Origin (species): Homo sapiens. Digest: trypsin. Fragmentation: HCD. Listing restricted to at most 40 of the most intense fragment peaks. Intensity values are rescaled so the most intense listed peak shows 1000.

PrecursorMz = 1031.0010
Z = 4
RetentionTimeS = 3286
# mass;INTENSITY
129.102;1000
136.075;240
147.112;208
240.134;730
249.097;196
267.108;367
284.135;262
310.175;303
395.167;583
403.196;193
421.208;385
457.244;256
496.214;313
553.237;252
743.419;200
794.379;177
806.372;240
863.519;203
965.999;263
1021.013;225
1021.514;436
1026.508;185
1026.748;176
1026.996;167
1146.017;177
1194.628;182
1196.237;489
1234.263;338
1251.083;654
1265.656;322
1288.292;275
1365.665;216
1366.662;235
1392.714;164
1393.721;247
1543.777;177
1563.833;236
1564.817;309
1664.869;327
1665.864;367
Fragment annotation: 129.102 -> y1-H2O+; 240.134 -> b2-H2O+; 1251.083 -> y20++; 1196.237 -> y29+++; 421.208 -> b3+; 310.175 -> y2+; 1288.292 -> y31+++; 457.244 -> y3+; 136.075 -> immonium Y; 806.372 -> y6+; 1365.665 -> y22++; 147.112 -> y1+; 403.196 -> b3-H2O+; 1146.017 -> y18++
Best candidate: EKYIDQEELNKTKPIWTRNPDDITQEEYGEFYK via the M+1 peak
Chance of being right: 80%
Other possibilities: EKYIDQEELN[+0.9840]KTKPIWTRNPDDITQEEYGEFYK, probability 5%
From protein: Heat shock protein HSP 90-beta (HSP90AB1, P08238)
Position in protein: 274-306
Species: Homo sapiens